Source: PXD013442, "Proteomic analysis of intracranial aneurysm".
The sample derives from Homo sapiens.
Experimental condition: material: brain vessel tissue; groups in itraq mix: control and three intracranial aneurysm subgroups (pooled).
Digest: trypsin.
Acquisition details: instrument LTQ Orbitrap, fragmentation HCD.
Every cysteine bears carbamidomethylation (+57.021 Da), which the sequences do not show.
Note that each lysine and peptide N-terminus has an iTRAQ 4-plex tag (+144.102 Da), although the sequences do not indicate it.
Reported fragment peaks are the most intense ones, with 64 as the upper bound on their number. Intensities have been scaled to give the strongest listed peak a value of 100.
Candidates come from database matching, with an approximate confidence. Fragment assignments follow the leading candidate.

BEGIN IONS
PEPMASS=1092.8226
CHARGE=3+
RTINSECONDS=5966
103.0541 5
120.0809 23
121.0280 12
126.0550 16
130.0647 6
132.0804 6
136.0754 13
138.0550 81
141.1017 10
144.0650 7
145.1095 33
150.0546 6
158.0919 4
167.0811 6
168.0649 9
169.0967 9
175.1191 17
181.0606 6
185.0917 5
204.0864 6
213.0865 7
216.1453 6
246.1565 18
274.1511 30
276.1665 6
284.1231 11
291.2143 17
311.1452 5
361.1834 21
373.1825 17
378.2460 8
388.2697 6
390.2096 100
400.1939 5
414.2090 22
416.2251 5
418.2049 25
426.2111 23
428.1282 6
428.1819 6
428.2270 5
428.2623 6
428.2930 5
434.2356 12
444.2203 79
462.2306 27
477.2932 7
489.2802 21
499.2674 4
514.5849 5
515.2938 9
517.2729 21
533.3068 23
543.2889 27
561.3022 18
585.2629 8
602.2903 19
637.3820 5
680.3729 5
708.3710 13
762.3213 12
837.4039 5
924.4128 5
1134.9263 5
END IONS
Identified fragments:
- 175.1191: y1 +R
- 276.1665: y2 +T
- 390.2096: y3 +N
- 602.2903: y5 +PD
- 762.3213: y6 +C
- 274.1511: b1 +E
- 361.1834: b2 +S
- 462.2306: b3 +T
- 561.3022: b4 +V
- 708.3710: b5 +F
- 837.4039: b6 +E
- 158.0919: y1-NH3
- 373.1825: y3-NH3
- 585.2629: y5-NH3
- 444.2203: b3-H2O
- 543.2889: b4-H2O
- 246.1565: a1
- 434.2356: a3
- 533.3068: a4
- 680.3729: a5
- 185.0917: internal-PD-CO
- 213.0865: internal-PD
- 120.0809: Imm-F
- 136.0754: Imm-Y
- 145.1095: cleaved tag
First choice: ESTVFEDLSDEAERDEYELLCPDNTR [probable]
Modified residues: only the fixed ones
Formula: C134[13C]3H210N35[15N]O55S
Precursor mass error: -2.3 ppm
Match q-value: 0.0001
Protein match: Lactotransferrin (LTF, P02788)
Residues: 230-255
Measured neutral mass: 3275.446 Da